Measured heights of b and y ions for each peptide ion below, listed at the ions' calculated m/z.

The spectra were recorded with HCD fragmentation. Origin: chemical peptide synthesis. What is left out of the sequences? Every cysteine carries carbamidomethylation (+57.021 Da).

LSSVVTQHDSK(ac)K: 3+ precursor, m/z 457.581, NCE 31
147.113 : 23 (y_1)
159.113 : 46 (y_2^2+)
201.123 : 41 (b_2)
317.218 : 9 (y_2)
328.672 : 10 (y_5^2+)
387.224 : 3 (b_4)
392.701 : 3 (y_6^2+)
404.250 : 25 (y_3)
443.225 : 53 (y_7^2+)
484.246 : 8 (b_9^2+)
492.759 : 81 (y_8^2+)
519.277 : 28 (y_4)
542.293 : 22 (y_9^2+)
585.809 : 43 (y_10^2+)
629.325 : 56 (y_11^2+)
656.336 : 64 (y_5)
784.395 : 23 (y_6)
885.442 : 100 (y_7)
967.484 : 4 (b_9)
984.511 : 58 (y_8)
1083.579 : 5 (y_9)

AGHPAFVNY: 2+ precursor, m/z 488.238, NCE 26
182.081 : 86 (y_1)
266.125 : 24 (b_3)
291.145 : 4 (b_6^2+)
296.124 : 47 (y_2)
340.679 : 11 (b_7^2+)
363.178 : 3 (b_4)
395.193 : 3 (y_3)
397.701 : 10 (b_8^2+)
434.215 : 16 (b_5)
581.283 : 100 (b_6)
680.352 : 80 (b_7)
710.351 : 2 (y_6)
794.394 : 66 (b_8)

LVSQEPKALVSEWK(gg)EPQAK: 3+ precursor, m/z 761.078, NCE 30
147.113 : 17 (y_1)
213.160 : 54 (b_2)
218.150 : 17 (y_2)
300.192 : 6 (b_3)
346.208 : 4 (y_3)
407.725 : 7 (y_6^2+)
427.243 : 4 (b_8^2+)
443.261 : 100 (y_4)
500.764 : 40 (y_7^2+)
557.293 : 10 (b_5)
565.285 : 5 (y_8^2+)
572.304 : 41 (y_5)
608.801 : 8 (y_9^2+)
814.442 : 64 (y_6)
853.478 : 25 (b_8)
855.465 : 7 (b_14^2+)
862.970 : 41 (y_14^2+)
927.491 : 8 (y_15^2+)
966.562 : 24 (b_9)
991.521 : 6 (y_16^2+)
1000.521 : 44 (y_7)
1035.037 : 89 (y_17^2+)
1065.630 : 11 (b_10)
1084.571 : 9 (y_18^2+)
1129.564 : 9 (y_8)
1152.662 : 7 (b_11)
1216.596 : 36 (y_9)
1281.705 : 11 (b_12)
1315.664 : 10 (y_10)

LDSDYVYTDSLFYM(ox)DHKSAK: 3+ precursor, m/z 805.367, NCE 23
147.113 : 2 (y_1)
229.118 : 40 (b_2)
305.182 : 2 (y_3)
316.150 : 10 (b_3)
431.177 : 13 (b_4)
594.241 : 16 (b_5)
671.827 : 7 (y_11^2+)
693.309 : 15 (b_6)
729.340 : 7 (y_12^2+)
779.864 : 23 (y_13^2+)
861.396 : 100 (y_14^2+)
910.930 : 70 (y_15^2+)
992.461 : 34 (y_16^2+)
995.461 : 3 (y_8)
1049.975 : 22 (y_17^2+)
1093.491 : 92 (y_18^2+)
1151.004 : 32 (y_19^2+)

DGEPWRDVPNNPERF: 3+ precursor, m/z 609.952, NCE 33
166.086 : 46 (y_1)
173.056 : 21 (b_2)
226.119 : 5 (y_3^2+)
274.645 : 21 (y_4^2+)
302.098 : 25 (b_3)
322.187 : 10 (y_2)
437.214 : 20 (y_7^2+)
451.230 : 5 (y_3)
478.217 : 8 (b_8^2+)
526.743 : 3 (b_9^2+)
548.283 : 63 (y_4)
622.313 : 4 (y_10^2+)
662.326 : 23 (y_5)
715.352 : 10 (y_11^2+)
741.331 : 6 (b_6)
763.879 : 100 (y_12^2+)
776.369 : 19 (y_6)
828.400 : 3 (y_13^2+)
856.358 : 29 (b_7)
856.911 : 5 (y_14^2+)
873.421 : 30 (y_7)
955.427 : 20 (b_8)
1166.522 : 3 (b_10)